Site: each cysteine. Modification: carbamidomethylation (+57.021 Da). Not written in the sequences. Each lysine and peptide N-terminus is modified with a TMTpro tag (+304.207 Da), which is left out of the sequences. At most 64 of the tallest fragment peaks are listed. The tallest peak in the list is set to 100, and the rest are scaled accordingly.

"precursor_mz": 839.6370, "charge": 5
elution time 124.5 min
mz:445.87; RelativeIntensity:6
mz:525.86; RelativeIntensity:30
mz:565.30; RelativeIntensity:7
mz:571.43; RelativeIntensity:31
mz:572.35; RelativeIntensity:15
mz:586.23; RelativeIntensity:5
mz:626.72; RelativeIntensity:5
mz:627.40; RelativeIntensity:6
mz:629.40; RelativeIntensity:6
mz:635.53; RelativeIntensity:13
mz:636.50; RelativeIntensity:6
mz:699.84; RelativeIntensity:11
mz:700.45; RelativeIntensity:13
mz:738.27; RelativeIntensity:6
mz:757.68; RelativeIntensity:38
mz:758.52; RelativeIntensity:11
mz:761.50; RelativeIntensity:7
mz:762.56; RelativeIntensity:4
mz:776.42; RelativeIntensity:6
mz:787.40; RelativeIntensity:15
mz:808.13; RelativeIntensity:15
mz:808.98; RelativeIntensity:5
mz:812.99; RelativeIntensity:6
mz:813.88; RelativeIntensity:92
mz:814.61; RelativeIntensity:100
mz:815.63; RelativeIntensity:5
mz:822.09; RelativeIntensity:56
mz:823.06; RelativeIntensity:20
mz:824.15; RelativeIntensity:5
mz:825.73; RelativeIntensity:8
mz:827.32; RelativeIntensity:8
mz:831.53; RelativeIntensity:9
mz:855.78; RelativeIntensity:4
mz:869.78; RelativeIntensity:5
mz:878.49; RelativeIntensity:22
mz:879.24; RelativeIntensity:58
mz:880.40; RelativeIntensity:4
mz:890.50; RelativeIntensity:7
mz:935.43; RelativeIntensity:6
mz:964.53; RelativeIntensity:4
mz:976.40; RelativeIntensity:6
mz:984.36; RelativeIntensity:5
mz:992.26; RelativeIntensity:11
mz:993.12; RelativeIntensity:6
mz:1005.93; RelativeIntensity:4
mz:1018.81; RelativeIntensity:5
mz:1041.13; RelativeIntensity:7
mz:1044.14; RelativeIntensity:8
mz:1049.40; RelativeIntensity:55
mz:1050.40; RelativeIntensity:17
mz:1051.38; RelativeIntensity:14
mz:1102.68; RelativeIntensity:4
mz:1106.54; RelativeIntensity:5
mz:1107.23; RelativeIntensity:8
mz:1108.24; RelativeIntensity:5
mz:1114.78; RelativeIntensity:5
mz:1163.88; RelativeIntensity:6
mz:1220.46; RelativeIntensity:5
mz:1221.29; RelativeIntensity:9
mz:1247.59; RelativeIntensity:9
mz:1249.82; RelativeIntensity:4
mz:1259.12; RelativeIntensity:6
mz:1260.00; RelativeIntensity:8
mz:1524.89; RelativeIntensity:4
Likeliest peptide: NDQNNCPVKPCYLNILEDEQPLNSAAHK (high)
PTMs: only the fixed ones
Chemical formula: C162[13C]21H292N44[15N]6O57S2
Precursor mass error: +0.7 ppm
Explained intensity: 33%
Backbone bonds with an ion: 9 of 27
Protein match: Pericentriolar material 1 protein (PCM1, Q15154)
Position in protein: 1862-1889
Taxon: Homo sapiens
Neutral mass: 4193.149 Da
Order not fixed by the main ion series: N1-D2, Q3-N4, P7-L13, N14-I15, D18-E19, Q20-K28
Fragment ions:
mz,ion
525.86,b6 2+
571.43,y8 2+ or y2-NH3
635.53,y9 2+
699.84,y10 2+ or y16 3+
757.68,y11 2+
776.42,b4
822.09,y12 2+
878.49,y13 2+
890.50,b5
992.26,y15 2+
1049.40,y22 3+
1106.54,b13 2+
1221.29,y26 3+

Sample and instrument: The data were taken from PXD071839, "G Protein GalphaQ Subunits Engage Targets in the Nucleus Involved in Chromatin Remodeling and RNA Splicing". The biological material was derived from Homo sapiens. Recorded for this sample: strain: HEK293A; material: cells; extract: streptavidin pulldown of biotinylated proteins; multiplexed conditions: Galphaq(Q209L)-TurboID, Galphaq(wild type)-TurboID, TurboID-CaaX control. Proteins were digested with trypsin. Run on Orbitrap Fusion, fragmented with CID. Expect fragment mass errors of up to 0.5 m/z.